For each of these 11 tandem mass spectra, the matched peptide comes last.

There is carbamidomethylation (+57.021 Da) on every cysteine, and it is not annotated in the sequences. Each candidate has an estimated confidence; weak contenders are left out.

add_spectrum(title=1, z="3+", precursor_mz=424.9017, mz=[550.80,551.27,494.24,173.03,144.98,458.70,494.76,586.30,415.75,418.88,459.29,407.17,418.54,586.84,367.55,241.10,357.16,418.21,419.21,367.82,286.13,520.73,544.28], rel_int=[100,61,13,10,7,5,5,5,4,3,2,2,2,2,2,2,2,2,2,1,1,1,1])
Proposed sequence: TALAANREDLAK (prob. 0.90)
Calculated mass: 1271.6834 Da
From protein: Phage shock protein A (BAE27_15625, A0A1E7YIJ3)
Peak labels:
550.80: y10^2+
494.24: y9^2+
173.03: b2
144.98: a2
458.70: y8^2+
586.30: y11^2+
418.88: p-H2O^3+

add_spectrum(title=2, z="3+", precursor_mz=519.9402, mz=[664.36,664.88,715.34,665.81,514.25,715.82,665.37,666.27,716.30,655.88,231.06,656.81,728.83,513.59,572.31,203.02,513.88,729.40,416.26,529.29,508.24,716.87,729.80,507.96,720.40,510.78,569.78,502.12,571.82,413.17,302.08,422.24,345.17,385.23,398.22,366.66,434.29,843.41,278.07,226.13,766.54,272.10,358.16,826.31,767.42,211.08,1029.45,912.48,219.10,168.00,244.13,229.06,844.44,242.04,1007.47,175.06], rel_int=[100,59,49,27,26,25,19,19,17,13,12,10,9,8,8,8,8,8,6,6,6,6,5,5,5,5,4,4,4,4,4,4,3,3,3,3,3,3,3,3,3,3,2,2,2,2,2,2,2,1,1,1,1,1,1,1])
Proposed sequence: TEAIHYQWLATPK (prob. 0.99)
Calculated mass: 1556.7987 Da
From protein: SoxXA-binding protein SoxK (BAE27_08815, A0A1E7YM48)
Peak labels:
664.36: y11^2+
715.34: b6 or y6
514.25: p-H2O^3+
231.06: b2
728.83: y12^2+
203.02: a2
416.26: y4
529.29: y5
571.82: b9^2+
302.08: b3
345.17: y3
226.13: y2-H2O
1029.45: b8
244.13: y2

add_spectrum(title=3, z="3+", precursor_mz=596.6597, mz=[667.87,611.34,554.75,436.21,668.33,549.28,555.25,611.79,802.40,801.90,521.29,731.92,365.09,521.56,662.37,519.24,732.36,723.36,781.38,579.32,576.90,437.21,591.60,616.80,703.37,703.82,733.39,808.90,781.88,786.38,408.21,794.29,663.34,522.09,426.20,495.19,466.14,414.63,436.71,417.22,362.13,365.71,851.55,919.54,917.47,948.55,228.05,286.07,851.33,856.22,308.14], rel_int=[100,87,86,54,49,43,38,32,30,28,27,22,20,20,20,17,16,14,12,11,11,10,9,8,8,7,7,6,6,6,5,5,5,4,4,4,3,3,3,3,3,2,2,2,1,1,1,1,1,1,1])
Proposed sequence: EPVGALIASVQPHEAAAK (prob. 0.99)
Calculated mass: 1786.9577 Da
From protein: Probable periplasmic serine endoprotease DegP-like (BAE27_11610, A0A1E7YVL6)
Peak labels:
667.87: y13^2+
611.34: y12^2+
554.75: y11^2+
436.21: b5-H2O
549.28: b6-H2O
731.92: y15^2+
365.09: b4-H2O
521.56: y16^3+
662.37: b7-H2O
519.24: y10^2+
723.36: y7
781.38: y16^2+
703.37: y14^2+
408.21: y12^3+
663.34: b7-H2O iso1
362.13: y7^2+

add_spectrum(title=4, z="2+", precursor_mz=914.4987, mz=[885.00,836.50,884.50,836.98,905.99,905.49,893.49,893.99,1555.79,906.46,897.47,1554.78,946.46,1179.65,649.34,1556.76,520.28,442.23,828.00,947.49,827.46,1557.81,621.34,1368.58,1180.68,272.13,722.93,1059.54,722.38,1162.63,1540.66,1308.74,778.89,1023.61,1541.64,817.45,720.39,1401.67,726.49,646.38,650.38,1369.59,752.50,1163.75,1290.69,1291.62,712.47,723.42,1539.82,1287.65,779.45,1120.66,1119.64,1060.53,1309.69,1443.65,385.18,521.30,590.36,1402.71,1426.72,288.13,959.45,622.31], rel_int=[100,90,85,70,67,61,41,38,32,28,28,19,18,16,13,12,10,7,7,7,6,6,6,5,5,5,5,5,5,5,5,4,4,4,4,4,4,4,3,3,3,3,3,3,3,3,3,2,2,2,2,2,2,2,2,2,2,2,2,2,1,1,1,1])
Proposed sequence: SYLREPAELPMRLPR (prob. 0.99)
Calculated mass: 1826.9825 Da
From protein: Probable inorganic carbon transporter subunit DabA (dabA, A0A1E7YT73)
Peak labels:
905.49: p-H2O^2+
946.46: b8
1179.65: y10
649.34: b5
520.28: b4
947.49: b8 iso1
827.46: b14^2+
621.34: a5
1180.68: y10 iso1
272.13: y2
1059.54: b9
722.38: b12^2+
1162.63: y10-NH3
1308.74: y11
778.89: b13^2+
817.45: b7
650.38: b5 iso1
752.50: y6-NH3
1163.75: y10-NH3 iso1
1290.69: y11-H2O
1539.82: b13-NH3
1287.65: b11
1060.53: b9 iso1
1309.69: y11 iso1
1443.65: b12
385.18: y3
521.30: b4 iso1
1426.72: b12-NH3

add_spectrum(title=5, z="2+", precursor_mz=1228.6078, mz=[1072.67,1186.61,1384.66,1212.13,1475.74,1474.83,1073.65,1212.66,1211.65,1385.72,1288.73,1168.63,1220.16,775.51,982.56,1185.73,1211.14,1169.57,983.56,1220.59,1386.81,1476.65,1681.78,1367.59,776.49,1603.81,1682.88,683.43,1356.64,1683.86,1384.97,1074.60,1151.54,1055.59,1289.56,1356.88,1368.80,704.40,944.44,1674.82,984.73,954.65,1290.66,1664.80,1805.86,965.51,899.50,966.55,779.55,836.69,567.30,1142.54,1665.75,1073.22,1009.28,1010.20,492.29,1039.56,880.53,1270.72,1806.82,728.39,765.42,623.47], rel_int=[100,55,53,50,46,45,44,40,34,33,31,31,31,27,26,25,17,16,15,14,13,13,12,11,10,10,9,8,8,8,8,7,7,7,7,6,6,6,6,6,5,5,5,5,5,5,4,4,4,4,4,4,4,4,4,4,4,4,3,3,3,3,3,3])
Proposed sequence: NRGLPIMAEGESEPAESTVAELR (prob. 0.90)
Calculated mass: 2455.2013 Da
From protein: DNA-directed RNA polymerase subunit beta' (rpoC, A0A1E7YXM4)
Peak labels:
1072.67: y10
1384.66: b13
1475.74: y14 iso1
1474.83: y14
1288.73: y12
1168.63: b11
775.51: y7
982.56: b9
1169.57: b11 iso1
983.56: b9 iso1
1220.59: p-NH3^2+
1681.78: b16
1367.59: b13-NH3
776.49: y7 iso1
1603.81: y15
1682.88: b16 iso1
1356.64: a13
1151.54: b11-NH3
1055.59: y10-NH3
1289.56: y12 iso1
1674.82: y16
954.65: a9
1664.80: b16-NH3
1805.86: y17
965.51: b9-NH3
1665.75: b16-NH3 iso1
1039.56: b10
1270.72: y12-H2O
1806.82: y17 iso1
765.42: b7-NH3
623.47: a6

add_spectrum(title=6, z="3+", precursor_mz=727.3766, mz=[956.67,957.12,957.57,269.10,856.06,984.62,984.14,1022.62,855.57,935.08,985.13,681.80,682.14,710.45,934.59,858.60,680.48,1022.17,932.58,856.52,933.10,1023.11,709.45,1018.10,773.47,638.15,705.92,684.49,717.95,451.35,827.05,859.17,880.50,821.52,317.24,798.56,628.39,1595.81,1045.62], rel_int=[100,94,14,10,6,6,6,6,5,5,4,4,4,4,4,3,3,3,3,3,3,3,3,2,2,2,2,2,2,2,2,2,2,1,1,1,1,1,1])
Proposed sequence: HMPVGLGEPVFDRLEADVAK (prob. 0.90)
Calculated mass: 2179.1096 Da
From protein: Chorismate synthase (aroC, A0A1E7Z0K5)
Peak labels:
956.67: y18^2+
269.10: b2
681.80: y19^3+
858.60: y16^2+
680.48: y12^2+
1022.17: y19^2+
932.58: b17^2+
709.45: b13-H2O^2+
773.47: y14^2+
638.15: y18^3+
317.24: y3

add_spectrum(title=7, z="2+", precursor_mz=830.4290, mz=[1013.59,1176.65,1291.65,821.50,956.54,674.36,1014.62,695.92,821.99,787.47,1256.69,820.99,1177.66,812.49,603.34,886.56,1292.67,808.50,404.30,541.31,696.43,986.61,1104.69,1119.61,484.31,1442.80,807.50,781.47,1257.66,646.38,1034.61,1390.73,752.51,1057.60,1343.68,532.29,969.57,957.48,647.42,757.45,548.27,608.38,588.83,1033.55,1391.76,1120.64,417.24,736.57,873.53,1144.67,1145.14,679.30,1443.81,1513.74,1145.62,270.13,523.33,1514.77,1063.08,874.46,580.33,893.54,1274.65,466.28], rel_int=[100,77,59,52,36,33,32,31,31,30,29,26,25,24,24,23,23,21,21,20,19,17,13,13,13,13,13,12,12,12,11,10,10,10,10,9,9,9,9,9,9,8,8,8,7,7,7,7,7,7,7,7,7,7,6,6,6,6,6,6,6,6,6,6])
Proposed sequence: VGIVDYGMGNLHSVAK (prob. 0.99)
Calculated mass: 1658.8450 Da
From protein: Imidazole glycerol phosphate synthase subunit HisH (hisH, A0A1E7YS45)
Peak labels:
1013.59: y10
1176.65: y11
1291.65: y12
821.50: p-H2O^2+
956.54: y9
1014.62: y10 iso1
695.92: y13^2+
1256.69: b12
1177.66: y11 iso1
1292.67: y12 iso1
808.50: y8-NH3
404.30: y4
541.31: y5
1119.61: b11
484.31: b5
1442.80: b14
807.50: y8-H2O
1257.66: b12 iso1
646.38: y12^2+
1390.73: y13
752.51: y14^2+
1343.68: b13
957.48: y9 iso1
647.42: b6
757.45: b15^2+
588.83: y11^2+
1391.76: y13 iso1
1120.64: b11 iso1
1443.81: b14 iso1
1513.74: b15
270.13: b3
523.33: y5-H2O
1514.77: b15 iso1
1274.65: y12-NH3
466.28: b5-H2O

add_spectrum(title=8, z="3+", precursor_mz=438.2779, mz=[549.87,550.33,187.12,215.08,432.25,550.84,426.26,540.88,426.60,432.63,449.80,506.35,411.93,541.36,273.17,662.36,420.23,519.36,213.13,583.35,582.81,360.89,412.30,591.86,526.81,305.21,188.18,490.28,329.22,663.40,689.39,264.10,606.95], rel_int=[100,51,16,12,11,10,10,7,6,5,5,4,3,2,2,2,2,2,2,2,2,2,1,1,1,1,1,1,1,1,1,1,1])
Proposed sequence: TLSIIKPDAVKK (prob. 0.90)
Calculated mass: 1311.8126 Da
From protein: Nucleoside diphosphate kinase (ndk, A0A1E7YTN7)
Peak labels:
549.87: y10^2+
187.12: a2
215.08: b2
432.25: p-H2O^3+
540.88: y10-H2O^2+
449.80: y8^2+
506.35: y9^2+

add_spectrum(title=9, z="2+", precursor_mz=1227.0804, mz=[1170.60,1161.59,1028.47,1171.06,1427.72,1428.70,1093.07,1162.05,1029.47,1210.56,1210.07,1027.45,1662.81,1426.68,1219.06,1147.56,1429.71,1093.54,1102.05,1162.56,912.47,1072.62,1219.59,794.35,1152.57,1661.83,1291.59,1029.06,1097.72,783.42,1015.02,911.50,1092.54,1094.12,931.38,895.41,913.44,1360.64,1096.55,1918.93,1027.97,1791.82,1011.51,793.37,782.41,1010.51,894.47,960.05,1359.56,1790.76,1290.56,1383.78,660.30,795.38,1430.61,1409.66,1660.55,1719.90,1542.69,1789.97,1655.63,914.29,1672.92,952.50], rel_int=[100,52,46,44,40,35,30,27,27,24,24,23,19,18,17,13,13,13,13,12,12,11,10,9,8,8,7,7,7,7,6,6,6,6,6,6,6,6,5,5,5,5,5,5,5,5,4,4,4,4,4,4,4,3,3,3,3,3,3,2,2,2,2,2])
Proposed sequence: GVRPATAEELAHGHPHGAGAHEHD (prob. 0.90)
Calculated mass: 2452.1381 Da
From protein: Peptidyl-prolyl cis-trans isomerase (BAE27_13135, A0A1E7YJU2)
Peak labels:
1027.45: y10
1426.68: b14
1219.06: p-NH3^2+
1147.56: y11-NH3
912.47: y9-H2O
911.50: b9
913.44: y9-H2O iso1
793.37: y8
782.41: b8
894.47: b9-NH3
1409.66: b14-NH3
1542.69: y15

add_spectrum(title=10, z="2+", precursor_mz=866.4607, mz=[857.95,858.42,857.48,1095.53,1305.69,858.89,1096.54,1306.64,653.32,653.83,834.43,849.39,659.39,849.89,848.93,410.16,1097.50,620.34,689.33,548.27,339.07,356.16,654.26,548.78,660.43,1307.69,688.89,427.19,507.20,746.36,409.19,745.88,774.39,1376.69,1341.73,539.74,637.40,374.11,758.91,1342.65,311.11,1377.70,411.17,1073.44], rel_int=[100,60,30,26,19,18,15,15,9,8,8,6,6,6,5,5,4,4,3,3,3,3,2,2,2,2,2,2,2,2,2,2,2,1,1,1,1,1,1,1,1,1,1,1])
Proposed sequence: QNLAPLPHSDATIAGAR (prob. 0.90)
Calculated mass: 1730.9064 Da
From protein: Transketolase (BAE27_14770, A0A1E7YWH2)
Peak labels:
858.42: p-NH3^2+
857.48: p-H2O^2+
1095.53: y11
1305.69: y13
1096.54: y11 iso1
1306.64: y13 iso1
653.32: y13^2+
659.39: y7
410.16: b4-NH3
620.34: b6-NH3
548.27: y11^2+
339.07: b3-NH3
660.43: y7 iso1
688.89: y14^2+
427.19: b4
411.17: b4-NH3 iso1

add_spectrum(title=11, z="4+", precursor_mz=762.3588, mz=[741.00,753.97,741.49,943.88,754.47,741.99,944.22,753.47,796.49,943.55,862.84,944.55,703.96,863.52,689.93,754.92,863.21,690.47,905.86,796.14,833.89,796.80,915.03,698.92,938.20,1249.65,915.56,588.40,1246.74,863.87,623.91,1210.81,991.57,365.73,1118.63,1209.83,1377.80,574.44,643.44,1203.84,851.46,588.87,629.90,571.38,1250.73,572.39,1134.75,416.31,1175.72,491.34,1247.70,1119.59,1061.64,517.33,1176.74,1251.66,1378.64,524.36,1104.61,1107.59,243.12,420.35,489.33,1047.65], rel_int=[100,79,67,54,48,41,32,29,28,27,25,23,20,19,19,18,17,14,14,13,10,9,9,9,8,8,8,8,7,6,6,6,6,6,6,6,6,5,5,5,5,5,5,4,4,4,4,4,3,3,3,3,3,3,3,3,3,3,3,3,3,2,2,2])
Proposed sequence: SMNQSLGADRSAGAAFHSPNVM(ox)GTGIYYK (prob. 0.90)
Calculated mass: 3045.4073 Da
From protein: Porin (BAE27_08655, A0A1E7YM41)
Peak labels:
753.47: y21^3+
943.55: b19^2+ or y27^3+
862.84: y25^3+
690.47: a7
905.86: y26^3+ or y17-H2O^2+
796.14: y23^3+ or b24-H2O^3+
833.89: y24^3+
915.03: y17^2+
574.44: b11^2+
643.44: y5
524.36: y9^2+
1047.65: y9

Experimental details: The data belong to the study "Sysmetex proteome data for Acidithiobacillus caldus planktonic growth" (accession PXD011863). Biological source: Acidithiobacillus caldus. Part of a biomining project studying planktonic and mineral-attached (biofilm) cells of acidophilic bacteria during chalcopyrite bioleaching, alone or in combinations and inoculation orders. This dataset holds proteomes of planktonic Acidithiobacillus caldus cells. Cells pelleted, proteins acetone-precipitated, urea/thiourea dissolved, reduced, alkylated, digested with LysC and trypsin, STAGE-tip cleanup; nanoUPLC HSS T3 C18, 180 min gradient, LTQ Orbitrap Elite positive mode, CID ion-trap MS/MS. The digestion used trypsin. Instrument: LTQ Orbitrap Elite. Fragment m/z values are accurate only to about 0.5.